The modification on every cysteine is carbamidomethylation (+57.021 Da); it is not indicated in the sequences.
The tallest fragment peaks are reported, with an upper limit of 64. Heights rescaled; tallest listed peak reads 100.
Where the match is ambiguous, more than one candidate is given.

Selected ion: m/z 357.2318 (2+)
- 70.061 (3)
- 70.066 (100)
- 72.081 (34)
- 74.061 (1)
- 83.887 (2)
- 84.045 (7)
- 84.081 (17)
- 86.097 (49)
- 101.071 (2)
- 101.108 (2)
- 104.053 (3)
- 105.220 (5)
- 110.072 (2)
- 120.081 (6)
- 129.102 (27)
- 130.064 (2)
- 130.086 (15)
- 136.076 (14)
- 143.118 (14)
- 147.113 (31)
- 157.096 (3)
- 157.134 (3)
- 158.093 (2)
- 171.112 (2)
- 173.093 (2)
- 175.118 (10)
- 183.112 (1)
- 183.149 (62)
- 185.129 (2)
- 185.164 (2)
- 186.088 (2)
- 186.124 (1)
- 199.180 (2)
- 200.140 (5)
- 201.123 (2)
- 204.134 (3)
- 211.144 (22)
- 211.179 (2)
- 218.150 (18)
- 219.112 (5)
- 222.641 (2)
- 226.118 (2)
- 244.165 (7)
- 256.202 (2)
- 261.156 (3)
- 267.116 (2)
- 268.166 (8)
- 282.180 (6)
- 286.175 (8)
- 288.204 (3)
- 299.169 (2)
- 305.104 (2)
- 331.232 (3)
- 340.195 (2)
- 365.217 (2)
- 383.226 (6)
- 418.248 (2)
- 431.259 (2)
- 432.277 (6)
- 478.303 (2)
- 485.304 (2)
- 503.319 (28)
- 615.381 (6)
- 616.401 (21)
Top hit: PLATLAK
Probability correct: 99%
Competing matches: n/a
Elemental formula: C33H60N8O9; Calculated mass: 712.4483 Da; Share of listed intensity explained: 73%; Protein match: Peroxiredoxin-5 (PSYICH_LOCUS14510, A0A9P0D5G5); Observed mass: 712.449 Da; Cleavage: one end was not made by the enzyme; Residues whose order the peaks leave open: none
Peak labels: 70.066 (imm(P)), 74.061 (imm(T)), 84.081 (imm(K-NH3)), 86.097 (imm(L/I)), 101.108 (imm(K)), 129.102 (y1-H2O), 130.086 (y1-NH3), 147.113 (y1), 157.134 (int. LA-CO), 173.093 (int. AT), 183.149 (a2), 185.129 (int. LA), 200.140 (y2-H2O), 201.123 (y2-NH3), 211.144 (b2), 218.150 (y2), 268.166 (int. LAT-H2O), 282.180 (b3), 286.175 (int. LAT), 331.232 (y3), 365.217 (b4-H2O), 383.226 (b4), 432.277 (y4), 478.303 (b5-H2O), 485.304 (y5-H2O), 503.319 (y5), 616.401 (y6)

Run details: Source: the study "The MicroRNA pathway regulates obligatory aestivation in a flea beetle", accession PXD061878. Sample source (organism): Psylliodes chrysocephalus. Sample conditions: material: whole body, adult females (pool of 4). Proteolysis was carried out with trypsin. The peptide ions were fragmented by HCD; the mass spectrometer was Q Exactive.